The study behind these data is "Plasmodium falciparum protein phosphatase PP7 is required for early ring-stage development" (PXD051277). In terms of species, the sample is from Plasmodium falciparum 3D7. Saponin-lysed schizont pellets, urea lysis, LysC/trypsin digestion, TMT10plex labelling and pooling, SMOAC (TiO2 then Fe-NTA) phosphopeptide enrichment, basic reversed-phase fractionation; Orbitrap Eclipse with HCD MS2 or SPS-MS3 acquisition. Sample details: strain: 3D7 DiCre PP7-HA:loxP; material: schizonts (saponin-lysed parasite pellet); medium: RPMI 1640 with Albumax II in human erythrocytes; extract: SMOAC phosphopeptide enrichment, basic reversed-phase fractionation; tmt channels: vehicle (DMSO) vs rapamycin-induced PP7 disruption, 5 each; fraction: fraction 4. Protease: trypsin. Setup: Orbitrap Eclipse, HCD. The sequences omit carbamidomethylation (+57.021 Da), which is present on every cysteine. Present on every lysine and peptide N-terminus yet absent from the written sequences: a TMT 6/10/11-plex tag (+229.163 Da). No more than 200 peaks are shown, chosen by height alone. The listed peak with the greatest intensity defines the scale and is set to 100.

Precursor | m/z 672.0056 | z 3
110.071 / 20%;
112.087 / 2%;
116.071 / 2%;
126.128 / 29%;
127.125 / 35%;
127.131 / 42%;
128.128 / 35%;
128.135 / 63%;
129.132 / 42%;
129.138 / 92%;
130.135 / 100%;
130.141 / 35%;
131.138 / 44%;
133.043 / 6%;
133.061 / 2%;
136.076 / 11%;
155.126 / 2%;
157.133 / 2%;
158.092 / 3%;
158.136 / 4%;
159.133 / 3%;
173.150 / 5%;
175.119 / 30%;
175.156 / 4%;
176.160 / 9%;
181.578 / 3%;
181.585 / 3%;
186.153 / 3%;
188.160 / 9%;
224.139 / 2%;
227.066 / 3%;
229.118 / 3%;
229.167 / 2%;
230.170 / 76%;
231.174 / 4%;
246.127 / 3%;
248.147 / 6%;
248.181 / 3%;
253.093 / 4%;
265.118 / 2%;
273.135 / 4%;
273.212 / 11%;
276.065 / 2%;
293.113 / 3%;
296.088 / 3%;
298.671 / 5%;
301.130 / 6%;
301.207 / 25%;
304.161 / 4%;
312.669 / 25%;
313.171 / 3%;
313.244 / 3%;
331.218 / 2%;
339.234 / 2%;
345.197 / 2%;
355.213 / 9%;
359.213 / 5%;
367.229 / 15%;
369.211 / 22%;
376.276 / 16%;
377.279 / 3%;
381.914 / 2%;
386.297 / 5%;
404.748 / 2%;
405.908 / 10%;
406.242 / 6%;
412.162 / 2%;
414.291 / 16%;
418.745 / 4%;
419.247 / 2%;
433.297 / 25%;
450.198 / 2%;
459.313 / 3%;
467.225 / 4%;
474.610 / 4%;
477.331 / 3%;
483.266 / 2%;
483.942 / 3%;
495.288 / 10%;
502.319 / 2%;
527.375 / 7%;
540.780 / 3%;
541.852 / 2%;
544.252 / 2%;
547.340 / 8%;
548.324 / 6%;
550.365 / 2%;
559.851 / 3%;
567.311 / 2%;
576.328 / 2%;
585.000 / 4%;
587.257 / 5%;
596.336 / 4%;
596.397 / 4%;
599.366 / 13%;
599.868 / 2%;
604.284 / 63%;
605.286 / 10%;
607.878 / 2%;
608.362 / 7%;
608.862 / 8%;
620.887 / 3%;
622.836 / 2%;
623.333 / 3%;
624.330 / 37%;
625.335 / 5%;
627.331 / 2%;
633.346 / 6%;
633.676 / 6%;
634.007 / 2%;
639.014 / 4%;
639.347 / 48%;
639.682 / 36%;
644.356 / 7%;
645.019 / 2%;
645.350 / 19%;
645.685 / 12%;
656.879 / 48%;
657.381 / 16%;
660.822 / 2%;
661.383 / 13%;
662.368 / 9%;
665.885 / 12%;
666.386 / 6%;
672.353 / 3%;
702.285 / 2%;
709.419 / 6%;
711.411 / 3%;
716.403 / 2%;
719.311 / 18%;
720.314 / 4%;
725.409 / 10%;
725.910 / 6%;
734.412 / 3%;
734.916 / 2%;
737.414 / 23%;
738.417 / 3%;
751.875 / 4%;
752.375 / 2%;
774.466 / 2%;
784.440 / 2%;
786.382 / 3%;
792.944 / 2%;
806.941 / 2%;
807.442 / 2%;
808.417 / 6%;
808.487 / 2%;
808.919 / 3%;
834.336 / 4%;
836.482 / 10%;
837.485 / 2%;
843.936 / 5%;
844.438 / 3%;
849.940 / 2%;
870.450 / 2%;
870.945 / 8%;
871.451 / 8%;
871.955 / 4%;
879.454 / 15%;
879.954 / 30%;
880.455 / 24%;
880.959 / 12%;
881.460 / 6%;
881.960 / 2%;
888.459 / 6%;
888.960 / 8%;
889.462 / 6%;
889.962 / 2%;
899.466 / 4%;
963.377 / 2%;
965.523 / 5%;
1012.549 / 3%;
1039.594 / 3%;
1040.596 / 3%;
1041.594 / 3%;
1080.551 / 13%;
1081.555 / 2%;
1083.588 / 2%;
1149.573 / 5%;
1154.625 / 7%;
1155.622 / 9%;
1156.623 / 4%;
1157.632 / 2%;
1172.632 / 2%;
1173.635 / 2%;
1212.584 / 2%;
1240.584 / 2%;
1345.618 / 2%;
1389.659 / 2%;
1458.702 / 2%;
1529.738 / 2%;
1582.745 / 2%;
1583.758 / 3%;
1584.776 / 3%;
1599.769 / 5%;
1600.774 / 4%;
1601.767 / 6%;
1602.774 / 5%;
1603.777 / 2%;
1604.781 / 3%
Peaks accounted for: 110.071 [immonium H], 112.087 [immonium R-NH3], 126.128 [reporter], 127.125 [reporter], 127.131 [reporter], 128.128 [reporter], 128.135 [reporter], 129.132 [reporter], 129.138 [reporter], 130.135 [reporter], 130.141 [reporter], 131.138 [reporter], 136.076 [immonium Y], 158.092 [y1-NH3], 175.119 [y1], 230.170 [whole tag], 231.174 [whole tag iso1], 273.212 [a1], 301.207 [b1], 304.161 [y2], 386.297 [a2], 414.291 [b2], 450.198 [y3-NH3], 467.225 [y3], 477.331 [b5-H3PO4^2], 527.375 [b3], 541.852 [b6-H3PO4^2], 587.257 [y4-NH3], 596.397 [b4-H3PO4], 599.366 [b7-H3PO4^2], 599.868 [b7-H3PO4^2 iso1], 604.284 [y4], 605.286 [y4 iso1], 639.347 [parent-H3PO4^3], 639.682 [parent-H3PO4^3 iso1], 656.879 [b8-H3PO4^2], 657.381 [b8-H3PO4^2 iso1], 660.822 [y8^2], 702.285 [y5-NH3], 719.311 [y5], 720.314 [y5 iso1], 725.409 [b9-H3PO4^2], 725.910 [b9-H3PO4^2 iso1], 751.875 [y10-H3PO4^2], 752.375 [y10-H3PO4^2 iso1], 806.941 [b10-H3PO4^2], 807.442 [b10-H3PO4^2 iso1], 808.417 [y11-H3PO4^2], 808.919 [y11-H3PO4^2 iso1], 834.336 [y6], 963.377 [y7], 1389.659 [y9-H3PO4]
Likeliest peptide: AIIS(ph)KEDDHYER (confidence 0.99)
Modifications: phosphorylation on S4; Molecular formula: C79[13C]8H139N20[15N]2O30P; Calculated mass: 2012.9974 Da; Error: -1.2 ppm; Protein match: Uncharacterized protein (PF3D7_0609700, C6KSU4); Location: 1197-1208; Precursor neutral mass: 2012.995 Da